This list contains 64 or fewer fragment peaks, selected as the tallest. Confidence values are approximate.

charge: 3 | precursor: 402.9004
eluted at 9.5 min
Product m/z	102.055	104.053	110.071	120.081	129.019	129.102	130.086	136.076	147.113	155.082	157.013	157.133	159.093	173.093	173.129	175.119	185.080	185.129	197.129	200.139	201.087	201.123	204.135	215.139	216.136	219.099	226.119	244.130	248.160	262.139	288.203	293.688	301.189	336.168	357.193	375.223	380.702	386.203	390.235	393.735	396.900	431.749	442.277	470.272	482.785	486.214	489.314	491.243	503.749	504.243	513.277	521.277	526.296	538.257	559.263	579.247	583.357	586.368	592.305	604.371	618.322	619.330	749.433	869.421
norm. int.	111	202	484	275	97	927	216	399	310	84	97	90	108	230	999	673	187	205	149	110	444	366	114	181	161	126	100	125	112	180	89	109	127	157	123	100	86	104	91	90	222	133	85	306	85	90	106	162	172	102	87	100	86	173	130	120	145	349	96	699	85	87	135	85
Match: EISKYPSVKR
Match confidence: very strong, 98%
Elemental formula: C54H91N15O16
Calculated monoisotopic mass: 1205.6768 Da
Bonds covered: 5 of 9
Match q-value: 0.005
Neutral mass: 1205.679 Da
Residues whose order the peaks leave open: E1-I2, S3-K4, S7-K9
Matched peaks: 175.119 (y1), 136.076 (Y immonium), 586.368 (y5), 396.900 (parent-H2O 3+), 215.139 (a2), 749.433 (y6), 102.055 (a1), 293.688 (y5 2+), 489.314 (y4), 375.223 (y6 2+), 482.785 (y8 2+)

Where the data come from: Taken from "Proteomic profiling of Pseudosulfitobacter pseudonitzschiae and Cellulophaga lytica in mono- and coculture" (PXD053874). The study's record names Cellulophaga lytica and Pseudosulfitobacter pseudonitzschiae. Experimental condition: material: cells from agar colonies; medium: RMAR agar (1.2% agar). The proteins had been digested by trypsin. Fragment spectra were generated by HCD and measured on Orbitrap Exploris 480.